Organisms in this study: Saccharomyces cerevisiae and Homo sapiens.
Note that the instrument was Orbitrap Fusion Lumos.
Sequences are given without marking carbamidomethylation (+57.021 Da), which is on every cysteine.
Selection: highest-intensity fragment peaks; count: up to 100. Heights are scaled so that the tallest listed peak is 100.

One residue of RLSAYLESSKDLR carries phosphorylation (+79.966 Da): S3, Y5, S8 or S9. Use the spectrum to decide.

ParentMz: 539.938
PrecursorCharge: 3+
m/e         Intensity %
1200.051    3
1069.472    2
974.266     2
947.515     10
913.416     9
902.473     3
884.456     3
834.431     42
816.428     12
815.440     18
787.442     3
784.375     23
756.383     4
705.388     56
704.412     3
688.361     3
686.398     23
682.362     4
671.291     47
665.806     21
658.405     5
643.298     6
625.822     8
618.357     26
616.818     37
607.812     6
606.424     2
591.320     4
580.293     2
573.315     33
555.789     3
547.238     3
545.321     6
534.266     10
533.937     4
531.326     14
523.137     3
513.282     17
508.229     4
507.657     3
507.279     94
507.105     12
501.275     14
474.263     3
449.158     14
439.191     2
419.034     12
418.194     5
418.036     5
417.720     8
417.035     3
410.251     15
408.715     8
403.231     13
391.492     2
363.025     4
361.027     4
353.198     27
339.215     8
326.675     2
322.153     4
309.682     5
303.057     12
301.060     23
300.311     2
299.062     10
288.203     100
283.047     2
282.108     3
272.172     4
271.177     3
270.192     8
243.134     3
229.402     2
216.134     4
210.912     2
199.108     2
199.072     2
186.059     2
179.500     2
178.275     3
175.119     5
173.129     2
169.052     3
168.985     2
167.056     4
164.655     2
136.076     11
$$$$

Answer: S3 (RLS(+79.97)AYLESSKDLR). Compatible with b4 at 508.229 and y9++ at 555.789: S3. Not compatible: Y5. Placement on S3 fits b5 at 671.291, y6 at 705.388 and y7 at 834.431; placement on S8 does not. b5 at 671.291, y6 at 705.388 and y7 at 834.431 can be explained by S3 but not by S9.

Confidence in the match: 99%
Peak annotations: 136.08 is immonium Y; 175.12 is y1; 216.13 is SK internal; 243.13 is LE internal; 270.19 is b2; 271.18 is y2-NH3; 288.20 is y2; 309.68 is y5++; 339.22 is b3-H3PO4; 353.20 is y6++; 403.23 is y3; 408.72 is y7-H2O++; 410.25 is b4-H3PO4; 417.72 is y7++; 418.19 is SSKD internal; 474.26 is y8++; 507.28 is p-H3PO4+++; 508.23 is b4; 531.33 is y4; 533.94 is p-H2O+++; 534.27 is p-NH3+++; 555.79 is y9++; 573.32 is b5-H3PO4; 616.82 is b11-H3PO4++; 618.36 is y5; 625.82 is y11-H3PO4++; 643.30 is a5; 665.81 is b11++; 671.29 is b5; 682.36 is y12-H3PO4++; 686.40 is b6-H3PO4; 688.36 is y6-NH3; 705.39 is y6; 756.38 is a6; 784.38 is b6; 815.44 is b7-H3PO4; 816.43 is y7-H2O; 834.43 is y7; 902.47 is b8-H3PO4; 913.42 is b7; 947.52 is y8; 1069.47 is b9-H2O